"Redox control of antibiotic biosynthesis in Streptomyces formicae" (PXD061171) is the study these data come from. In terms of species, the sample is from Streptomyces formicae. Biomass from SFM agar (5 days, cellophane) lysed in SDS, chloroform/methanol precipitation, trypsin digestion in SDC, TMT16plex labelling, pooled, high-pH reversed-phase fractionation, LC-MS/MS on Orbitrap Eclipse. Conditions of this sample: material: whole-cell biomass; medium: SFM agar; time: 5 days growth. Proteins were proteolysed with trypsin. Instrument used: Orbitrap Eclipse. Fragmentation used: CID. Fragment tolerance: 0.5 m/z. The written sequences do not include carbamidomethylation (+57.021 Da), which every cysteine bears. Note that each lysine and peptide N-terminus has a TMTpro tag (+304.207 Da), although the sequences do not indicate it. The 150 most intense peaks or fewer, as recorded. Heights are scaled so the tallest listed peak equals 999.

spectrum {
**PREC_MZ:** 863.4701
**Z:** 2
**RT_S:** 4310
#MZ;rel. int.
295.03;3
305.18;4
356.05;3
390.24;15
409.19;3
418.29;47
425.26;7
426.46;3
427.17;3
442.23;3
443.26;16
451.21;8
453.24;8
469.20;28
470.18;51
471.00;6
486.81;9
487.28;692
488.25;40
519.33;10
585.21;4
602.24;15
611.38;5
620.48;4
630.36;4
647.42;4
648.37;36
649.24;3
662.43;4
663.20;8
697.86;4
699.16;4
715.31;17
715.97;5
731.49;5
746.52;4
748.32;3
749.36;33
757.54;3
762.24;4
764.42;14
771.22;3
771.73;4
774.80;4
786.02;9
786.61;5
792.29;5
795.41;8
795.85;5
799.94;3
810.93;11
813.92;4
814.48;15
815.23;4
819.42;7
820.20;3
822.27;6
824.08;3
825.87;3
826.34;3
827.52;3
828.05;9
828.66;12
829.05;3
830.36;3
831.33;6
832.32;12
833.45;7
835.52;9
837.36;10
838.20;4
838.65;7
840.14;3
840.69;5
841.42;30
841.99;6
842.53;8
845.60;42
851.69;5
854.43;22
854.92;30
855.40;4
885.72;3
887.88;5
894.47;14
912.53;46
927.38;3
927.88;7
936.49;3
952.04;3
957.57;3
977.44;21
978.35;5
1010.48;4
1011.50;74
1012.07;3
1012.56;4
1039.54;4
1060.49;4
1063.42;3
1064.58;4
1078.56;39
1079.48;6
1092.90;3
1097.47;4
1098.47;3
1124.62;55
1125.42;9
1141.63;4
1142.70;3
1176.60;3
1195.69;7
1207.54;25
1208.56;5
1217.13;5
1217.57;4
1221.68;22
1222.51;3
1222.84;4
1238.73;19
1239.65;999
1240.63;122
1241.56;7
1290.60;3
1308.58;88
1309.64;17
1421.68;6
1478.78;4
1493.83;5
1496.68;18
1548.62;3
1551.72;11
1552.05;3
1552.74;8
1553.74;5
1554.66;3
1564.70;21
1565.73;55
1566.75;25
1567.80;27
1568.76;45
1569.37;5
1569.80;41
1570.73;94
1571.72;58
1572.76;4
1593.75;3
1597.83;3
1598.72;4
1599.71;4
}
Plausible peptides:
* LTETYVLDPTNR	0.99
Modified residues: only the fixed ones; Molecular formula: C70[13C]7H125N17[15N]2O25; Theoretical neutral mass: 1724.9270 Da; Explained intensity: 69%; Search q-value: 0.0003; Species: Streptomyces formicae; Measured neutral mass: 1724.926 Da; Order not shown by the fragments: P9-R12
Peaks accounted for: y4 at 487.28, y8 at 977.44, y9 +T at 1078.56, y10 +E at 1207.54, y11 +T at 1308.58, b1 +L at 418.29, b3 +TE at 648.37, b4 +T at 749.36, b5 +Y at 912.53, b6 +V at 1011.50, b7 +L at 1124.62, b8 +D at 1239.65, y4-H2O at 469.20, y4-NH3 at 470.18, b8-H2O at 1221.68, parent-H2O++ at 854.43, y4-NH3 isotope at 471.00, y4 isotope at 488.25, b3 isotope at 649.24, y8 isotope at 978.35, y9 isotope at 1079.48, y10 isotope at 1208.56, b8-H2O isotope at 1222.51, b8 isotope at 1240.63, y11 isotope at 1309.64